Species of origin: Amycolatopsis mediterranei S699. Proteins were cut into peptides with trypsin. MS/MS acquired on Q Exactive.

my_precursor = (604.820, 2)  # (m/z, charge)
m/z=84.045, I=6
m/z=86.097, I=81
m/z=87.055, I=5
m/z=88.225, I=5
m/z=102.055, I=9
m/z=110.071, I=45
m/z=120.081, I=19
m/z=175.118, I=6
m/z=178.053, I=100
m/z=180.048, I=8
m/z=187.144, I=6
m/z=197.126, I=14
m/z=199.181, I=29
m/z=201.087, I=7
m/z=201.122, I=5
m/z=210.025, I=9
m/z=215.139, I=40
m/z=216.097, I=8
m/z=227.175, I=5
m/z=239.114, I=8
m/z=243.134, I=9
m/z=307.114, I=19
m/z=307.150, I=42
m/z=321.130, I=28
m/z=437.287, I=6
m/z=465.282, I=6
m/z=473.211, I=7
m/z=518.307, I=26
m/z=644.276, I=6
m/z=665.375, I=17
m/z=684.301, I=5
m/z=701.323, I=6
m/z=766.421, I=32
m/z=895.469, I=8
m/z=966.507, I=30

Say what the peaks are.
y1 (175.118), y4 (518.307), y5 (665.375), y6 (766.421), y7 (895.469), y8 (966.507), b2 (243.134), a1 (102.055), a2 (215.139), int PV (197.126), int AE (201.087), E-H2O immonium (84.045), L/I immonium (86.097), F immonium (120.081)

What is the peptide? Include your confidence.
ELAETFPVFR, 99%

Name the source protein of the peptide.
6-deoxyerythronolide-B synthase (RAM_03155, A0A9R0NR57), residues 2731 to 2740.

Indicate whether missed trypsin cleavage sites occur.
No, none.